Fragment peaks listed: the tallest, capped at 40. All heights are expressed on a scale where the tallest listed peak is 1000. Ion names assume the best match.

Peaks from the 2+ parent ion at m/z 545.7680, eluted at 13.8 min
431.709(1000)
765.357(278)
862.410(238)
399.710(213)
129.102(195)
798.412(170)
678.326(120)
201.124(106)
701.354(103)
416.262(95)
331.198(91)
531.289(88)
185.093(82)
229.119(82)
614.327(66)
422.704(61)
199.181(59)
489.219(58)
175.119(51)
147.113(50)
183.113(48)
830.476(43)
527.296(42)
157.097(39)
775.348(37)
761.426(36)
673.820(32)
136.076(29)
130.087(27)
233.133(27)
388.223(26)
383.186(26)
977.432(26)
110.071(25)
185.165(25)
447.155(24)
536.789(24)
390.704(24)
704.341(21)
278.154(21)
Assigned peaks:
ion	m/z
internal-PS-CO	157.10
y1	175.12
internal-PS	185.09
a2	201.12
b2	229.12
y7²⁺	383.19
y8-CH4SO²⁺	399.71
y4	416.26
y8-H2O²⁺	422.70
y8²⁺	431.71
internal-DPSM[Oxidation]	447.16
y9²⁺	489.22
y5	531.29
y6-CH4SO	614.33
y6	678.33
y7	765.36
y8-CH4SO	798.41
y8	862.41
y9	977.43
Suggested sequence: LDPSM[Oxidation]DGAIR (0.99)
Chemical formula: C44H75N13O17S
Calculated mass: 1089.5125 Da
Matched intensity: 74%
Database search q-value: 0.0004
From protein: Cell division protein FtsZ (ftsz2, Q6LX52)
Residues: 315-324
Protein's organism: Methanococcus maripaludis
Order not fixed by the main ion series: G7-I9

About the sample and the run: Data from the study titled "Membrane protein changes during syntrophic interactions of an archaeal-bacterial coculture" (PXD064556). Species in the dataset: Nitratidesulfovibrio vulgaris str. Hildenborough and Methanococcus maripaludis S2. Conditions of this sample: treatment: monoculture; material: whole cells; medium: CCMA medium, anaerobic, 37 °C; time: stationary phase. Enzyme: trypsin. The instrument was Orbitrap Exploris 480, and the fragmentation method was HCD.